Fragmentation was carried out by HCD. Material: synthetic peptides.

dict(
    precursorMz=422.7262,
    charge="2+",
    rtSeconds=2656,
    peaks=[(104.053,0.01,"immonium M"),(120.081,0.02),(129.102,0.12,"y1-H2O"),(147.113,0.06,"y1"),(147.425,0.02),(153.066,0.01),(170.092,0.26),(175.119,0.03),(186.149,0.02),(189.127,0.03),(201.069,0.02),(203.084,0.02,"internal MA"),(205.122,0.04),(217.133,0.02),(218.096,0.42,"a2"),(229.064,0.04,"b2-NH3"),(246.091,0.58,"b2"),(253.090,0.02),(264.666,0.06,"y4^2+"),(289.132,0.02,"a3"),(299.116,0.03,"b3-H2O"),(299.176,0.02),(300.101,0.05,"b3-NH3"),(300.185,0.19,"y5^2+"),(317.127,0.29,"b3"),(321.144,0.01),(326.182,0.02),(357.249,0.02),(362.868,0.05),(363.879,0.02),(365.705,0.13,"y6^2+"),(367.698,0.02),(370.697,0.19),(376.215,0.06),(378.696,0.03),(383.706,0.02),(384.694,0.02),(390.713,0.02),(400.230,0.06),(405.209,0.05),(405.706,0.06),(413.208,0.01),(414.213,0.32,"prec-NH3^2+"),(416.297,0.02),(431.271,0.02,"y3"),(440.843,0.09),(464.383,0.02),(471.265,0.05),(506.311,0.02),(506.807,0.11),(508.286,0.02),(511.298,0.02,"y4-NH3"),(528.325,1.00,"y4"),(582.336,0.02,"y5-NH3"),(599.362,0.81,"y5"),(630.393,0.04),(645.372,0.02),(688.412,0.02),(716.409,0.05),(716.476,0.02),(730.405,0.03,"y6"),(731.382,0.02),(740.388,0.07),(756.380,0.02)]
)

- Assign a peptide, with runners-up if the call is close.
  NMAPQRK
Probability: 98%